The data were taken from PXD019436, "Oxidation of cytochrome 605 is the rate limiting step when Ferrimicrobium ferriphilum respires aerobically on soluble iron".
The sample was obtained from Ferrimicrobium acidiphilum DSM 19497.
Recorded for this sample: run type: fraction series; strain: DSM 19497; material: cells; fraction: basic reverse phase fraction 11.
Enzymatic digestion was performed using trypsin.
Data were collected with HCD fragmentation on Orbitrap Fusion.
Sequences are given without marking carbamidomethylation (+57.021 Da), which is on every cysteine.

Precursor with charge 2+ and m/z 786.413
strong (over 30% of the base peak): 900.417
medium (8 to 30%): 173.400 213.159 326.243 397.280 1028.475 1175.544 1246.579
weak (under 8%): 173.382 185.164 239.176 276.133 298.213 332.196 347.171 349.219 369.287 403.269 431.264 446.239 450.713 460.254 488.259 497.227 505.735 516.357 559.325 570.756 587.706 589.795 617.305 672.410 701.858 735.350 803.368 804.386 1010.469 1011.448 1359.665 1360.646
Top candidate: VILAFQPGEEGAGGAR
Probability: 99%
Mods: none | Formula: C69H110N20O22 | Calculated monoisotopic mass: 1570.8104 Da | Share of listed intensity explained: 82% | Bonds covered: 8 of 15 | Organism: Ferrimicrobium acidiphilum | Precursor neutral mass: 1570.811 Da | Specificity: one end was not made by the enzyme
Assignments: 488.259 -> y6; 617.305 -> y7 +E; 803.368 -> y9 +GE; 900.417 -> y10 +P; 450.713 -> y10 2+; 1028.475 -> y11 +Q; 1175.544 -> y12 +F; 1246.579 -> y13 +A; 1359.665 -> y14 +L; 213.159 -> b2 +VI; 326.243 -> b3 +L; 397.280 -> b4 +A; 672.410 -> b6 +FQ; 1010.469 -> y11-H2O; 1011.448 -> y11-NH3; 505.735 -> y11-H2O 2+; 185.164 -> a2; 369.287 -> a4; 276.133 -> FQ internal; 298.213 -> ILA internal; 332.196 -> LAF internal; 347.171 -> AFQ internal; 460.254 -> LAFQ internal